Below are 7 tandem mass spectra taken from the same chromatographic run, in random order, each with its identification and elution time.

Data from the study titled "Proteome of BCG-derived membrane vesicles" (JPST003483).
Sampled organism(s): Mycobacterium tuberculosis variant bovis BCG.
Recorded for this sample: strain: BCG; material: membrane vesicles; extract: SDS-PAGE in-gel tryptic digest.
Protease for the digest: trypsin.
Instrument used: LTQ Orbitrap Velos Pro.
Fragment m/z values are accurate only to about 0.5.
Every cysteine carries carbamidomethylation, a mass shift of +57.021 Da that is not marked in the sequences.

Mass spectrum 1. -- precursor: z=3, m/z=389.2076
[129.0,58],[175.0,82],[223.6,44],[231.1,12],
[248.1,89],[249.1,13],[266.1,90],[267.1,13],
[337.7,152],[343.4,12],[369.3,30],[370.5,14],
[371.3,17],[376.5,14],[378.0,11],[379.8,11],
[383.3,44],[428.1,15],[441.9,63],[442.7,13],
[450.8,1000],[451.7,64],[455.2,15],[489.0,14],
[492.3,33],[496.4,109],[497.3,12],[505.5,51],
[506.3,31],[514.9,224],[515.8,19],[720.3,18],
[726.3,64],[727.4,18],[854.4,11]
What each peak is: 175.0 y1 | 223.6 y3++ | 248.1 b2-H2O | 266.1 b2 | 337.7 y5++ | 383.3 precursor-H2O+++ | 441.9 y7-H2O++ | 450.8 y7++ | 492.3 b4 | 496.4 b8++ | 514.9 y8++
Interpretation: HKPELDRDR, 0.99
Recorded at 14.9 min

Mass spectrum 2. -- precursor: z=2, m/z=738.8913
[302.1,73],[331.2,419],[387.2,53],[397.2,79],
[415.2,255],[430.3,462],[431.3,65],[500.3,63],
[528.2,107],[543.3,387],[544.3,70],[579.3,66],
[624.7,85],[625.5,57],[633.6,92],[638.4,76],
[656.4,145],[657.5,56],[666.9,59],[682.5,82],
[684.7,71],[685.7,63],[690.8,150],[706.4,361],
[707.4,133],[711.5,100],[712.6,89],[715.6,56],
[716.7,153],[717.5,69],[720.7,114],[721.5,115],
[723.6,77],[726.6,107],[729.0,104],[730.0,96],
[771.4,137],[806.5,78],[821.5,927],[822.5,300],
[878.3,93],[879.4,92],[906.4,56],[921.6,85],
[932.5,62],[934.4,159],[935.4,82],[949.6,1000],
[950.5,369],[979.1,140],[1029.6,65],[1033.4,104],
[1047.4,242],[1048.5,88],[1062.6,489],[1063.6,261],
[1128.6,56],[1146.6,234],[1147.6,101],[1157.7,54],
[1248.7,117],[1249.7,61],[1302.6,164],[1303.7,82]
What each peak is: 331.2 y3 | 387.2 a4 | 397.2 b4-H2O | 415.2 b4 | 430.3 y4 | 431.3 y4 isotope | 500.3 a5 | 528.2 b5 | 543.3 y5 | 544.3 y5 isotope | 638.4 b6-H2O | 656.4 b6 | 657.5 b6 isotope | 682.5 y12++ | 706.4 y6 | 707.4 y6 isotope | 771.4 b7 | 821.5 y7 | 822.5 y7 isotope | 906.4 a8 | 932.5 y8-NH3 | 934.4 b8 | 935.4 b8 isotope | 949.6 y8 | 950.5 y8 isotope | 1029.6 b9-H2O | 1047.4 b9 | 1048.5 b9 isotope | 1062.6 y9 | 1063.6 y9 isotope | 1128.6 b10-H2O | 1146.6 b10 | 1147.6 b10 isotope | 1248.7 y11 | 1249.7 y11 isotope | 1302.6 b12 | 1303.7 b12 isotope
Interpretation: IDGELQDYIVGVR, 0.99
Recorded at 34.4 min

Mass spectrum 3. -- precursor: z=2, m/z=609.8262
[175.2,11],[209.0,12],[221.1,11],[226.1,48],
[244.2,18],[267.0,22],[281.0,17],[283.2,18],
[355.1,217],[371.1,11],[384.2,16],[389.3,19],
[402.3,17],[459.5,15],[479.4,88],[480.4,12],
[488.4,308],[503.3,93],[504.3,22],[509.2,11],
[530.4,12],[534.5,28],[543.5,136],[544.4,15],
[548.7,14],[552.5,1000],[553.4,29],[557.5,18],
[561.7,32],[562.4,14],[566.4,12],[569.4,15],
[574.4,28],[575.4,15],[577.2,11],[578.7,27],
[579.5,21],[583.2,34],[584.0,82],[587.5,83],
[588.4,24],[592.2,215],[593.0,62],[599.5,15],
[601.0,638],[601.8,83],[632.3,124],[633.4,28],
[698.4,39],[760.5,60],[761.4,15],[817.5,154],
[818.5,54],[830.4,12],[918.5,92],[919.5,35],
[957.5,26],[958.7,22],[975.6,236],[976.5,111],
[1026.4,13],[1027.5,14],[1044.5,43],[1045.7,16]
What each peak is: 175.2 y1 | 226.1 b2-H2O | 479.4 y9-H2O++ | 488.4 y9++ | 503.3 y4 | 504.3 y4 isotope | 543.5 y10-H2O++ | 552.5 y10++ | 587.5 b6 | 588.4 b6 isotope | 601.0 precursor-H2O++ | 632.3 y5 | 633.4 y5 isotope | 698.4 b7-H2O | 760.5 y6 | 761.4 y6 isotope | 817.5 y7 | 818.5 y7 isotope | 918.5 y8 | 919.5 y8 isotope | 957.5 y9-H2O | 975.6 y9 | 976.5 y9 isotope | 1044.5 b10 | 1045.7 b10 isotope
Interpretation: DKGTGKENTIR, 0.99
Recorded at 14.8 min

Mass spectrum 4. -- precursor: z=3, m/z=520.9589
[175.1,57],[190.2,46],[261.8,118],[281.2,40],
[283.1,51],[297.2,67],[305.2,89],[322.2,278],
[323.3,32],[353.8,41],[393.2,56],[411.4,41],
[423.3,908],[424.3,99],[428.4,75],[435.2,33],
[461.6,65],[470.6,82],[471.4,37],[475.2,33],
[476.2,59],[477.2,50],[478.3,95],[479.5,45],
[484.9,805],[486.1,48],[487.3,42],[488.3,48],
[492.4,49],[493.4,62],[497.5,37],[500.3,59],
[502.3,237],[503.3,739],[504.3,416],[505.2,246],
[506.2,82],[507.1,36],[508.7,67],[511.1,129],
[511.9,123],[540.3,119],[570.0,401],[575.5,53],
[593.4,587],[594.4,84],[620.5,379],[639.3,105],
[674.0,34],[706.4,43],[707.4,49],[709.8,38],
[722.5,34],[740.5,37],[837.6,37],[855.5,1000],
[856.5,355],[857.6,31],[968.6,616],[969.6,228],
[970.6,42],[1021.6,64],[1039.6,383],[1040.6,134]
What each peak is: 175.1 y1 | 261.8 y4++ | 297.2 y5++ | 305.2 y2-NH3 | 322.2 y2 | 353.8 y6++ | 393.2 b4-H2O | 423.3 y3 | 424.3 y3 isotope | 428.4 b8++ | 484.9 b9++ | 502.3 y9-H2O++ | 511.1 y9++ or b10-H2O++ | 540.3 b5 | 570.0 b11++ | 593.4 y5 | 594.4 y5 isotope | 620.5 b12++ | 639.3 b6 | 706.4 y6 | 740.5 b7 | 855.5 b8 | 856.5 b8 isotope | 968.6 b9 | 969.6 b9 isotope | 1039.6 b10 | 1040.6 b10 isotope
Interpretation: SPLLEVTDLAVTFR, 0.99
Recorded at 40.5 min

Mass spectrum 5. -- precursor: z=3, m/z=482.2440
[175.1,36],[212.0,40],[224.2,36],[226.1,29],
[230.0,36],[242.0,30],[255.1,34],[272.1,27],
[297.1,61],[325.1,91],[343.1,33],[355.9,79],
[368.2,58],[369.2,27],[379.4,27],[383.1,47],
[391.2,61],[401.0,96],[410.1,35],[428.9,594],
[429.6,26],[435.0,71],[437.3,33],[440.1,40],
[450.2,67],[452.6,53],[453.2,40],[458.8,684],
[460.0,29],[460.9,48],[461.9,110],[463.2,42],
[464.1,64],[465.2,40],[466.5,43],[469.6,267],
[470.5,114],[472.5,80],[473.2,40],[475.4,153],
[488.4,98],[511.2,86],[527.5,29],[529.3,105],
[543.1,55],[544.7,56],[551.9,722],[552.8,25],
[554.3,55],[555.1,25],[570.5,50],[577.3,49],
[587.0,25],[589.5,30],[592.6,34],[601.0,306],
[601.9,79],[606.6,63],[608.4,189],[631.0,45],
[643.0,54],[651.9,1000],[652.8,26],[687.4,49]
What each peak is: 175.1 y1 | 325.1 b4-H2O | 343.1 b4 | 391.2 y3 | 458.8 y8++ or y12+++ | 511.2 b5-H2O | 529.3 b5 | 551.9 y9++ | 577.3 y5 | 608.4 y10++ | 651.9 y11++
Interpretation: AASLWPNKGETDR, 0.99
Recorded at 25.8 min

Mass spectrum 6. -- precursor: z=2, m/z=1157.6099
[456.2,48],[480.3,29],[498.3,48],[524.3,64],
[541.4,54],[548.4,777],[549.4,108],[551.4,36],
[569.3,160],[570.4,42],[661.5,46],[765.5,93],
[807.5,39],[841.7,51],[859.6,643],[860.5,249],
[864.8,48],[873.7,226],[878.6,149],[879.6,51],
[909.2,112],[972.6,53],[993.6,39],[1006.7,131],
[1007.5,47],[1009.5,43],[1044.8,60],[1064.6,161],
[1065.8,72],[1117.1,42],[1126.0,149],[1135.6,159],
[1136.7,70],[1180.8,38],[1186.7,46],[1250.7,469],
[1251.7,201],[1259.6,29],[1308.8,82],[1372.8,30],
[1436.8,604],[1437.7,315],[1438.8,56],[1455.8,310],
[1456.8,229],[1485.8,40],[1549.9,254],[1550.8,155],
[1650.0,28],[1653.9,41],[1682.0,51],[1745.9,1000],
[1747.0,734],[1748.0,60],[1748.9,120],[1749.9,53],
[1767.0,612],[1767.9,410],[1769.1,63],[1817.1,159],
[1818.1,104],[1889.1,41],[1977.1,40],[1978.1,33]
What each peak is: 480.3 b5-H2O | 498.3 b5 | 541.4 a6 | 548.4 y4 | 549.4 y4 isotope | 551.4 b6-H2O | 569.3 b6 | 570.4 b6 isotope | 661.5 y5 | 765.5 b8 | 859.6 y7 | 873.7 y14++ | 878.6 b9 | 879.6 b9 isotope | 909.2 y15++ | 1006.7 y8 | 1007.5 y8 isotope | 1044.8 y18++ | 1064.6 b10 | 1065.8 b10 isotope | 1135.6 y9 | 1136.7 y9 isotope | 1250.7 y10 | 1251.7 y10 isotope | 1308.8 b12 | 1436.8 y11 | 1437.7 y11 isotope | 1455.8 b13 | 1456.8 b13 isotope | 1549.9 y12 | 1550.8 y12 isotope | 1653.9 b15 | 1745.9 y14 | 1747.0 y14 isotope | 1748.9 b16-H2O | 1767.0 b16 | 1767.9 b16 isotope | 1817.1 y15 | 1818.1 y15 isotope | 1977.1 b18 | 1978.1 b18 isotope
Interpretation: LLAEAAPVLWDEM[Oxidation]PTLPLYR, 0.99
Recorded at 40.1 min

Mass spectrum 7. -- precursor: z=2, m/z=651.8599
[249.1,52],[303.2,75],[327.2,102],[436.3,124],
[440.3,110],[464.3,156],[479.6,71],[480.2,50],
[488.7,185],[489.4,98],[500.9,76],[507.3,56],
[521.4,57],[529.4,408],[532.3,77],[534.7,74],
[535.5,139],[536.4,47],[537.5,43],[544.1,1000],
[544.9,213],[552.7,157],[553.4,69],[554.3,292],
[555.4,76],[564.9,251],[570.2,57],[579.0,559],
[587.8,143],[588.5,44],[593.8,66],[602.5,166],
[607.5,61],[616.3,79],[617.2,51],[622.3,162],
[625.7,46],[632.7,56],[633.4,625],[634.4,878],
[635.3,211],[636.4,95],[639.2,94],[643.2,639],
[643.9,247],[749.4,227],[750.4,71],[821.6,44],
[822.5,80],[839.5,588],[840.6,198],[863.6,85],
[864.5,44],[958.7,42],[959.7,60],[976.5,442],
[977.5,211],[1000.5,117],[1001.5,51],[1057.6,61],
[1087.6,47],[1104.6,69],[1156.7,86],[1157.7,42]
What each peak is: 303.2 y3 | 327.2 b3 | 436.3 a4 | 440.3 y4 | 464.3 b4 | 488.7 y8++ | 529.4 b9++ | 552.7 y9++ | 554.3 y5 | 555.4 y5 isotope | 579.0 b10++ | 602.5 y10++ | 622.3 a5 | 633.4 b5-NH3 | 643.2 precursor-H2O++ | 749.4 b6 | 750.4 b6 isotope | 821.6 y7-H2O | 822.5 y7-NH3 | 839.5 y7 | 840.6 y7 isotope | 863.6 b7 | 864.5 b7 isotope | 976.5 y8 | 977.5 y8 isotope | 1000.5 b8 | 1001.5 b8 isotope | 1057.6 b9 | 1087.6 y9-NH3 | 1104.6 y9 | 1156.7 b10 | 1157.7 b10 isotope
Interpretation: VVQHWVNHGVK, 0.99
Recorded at 19.8 min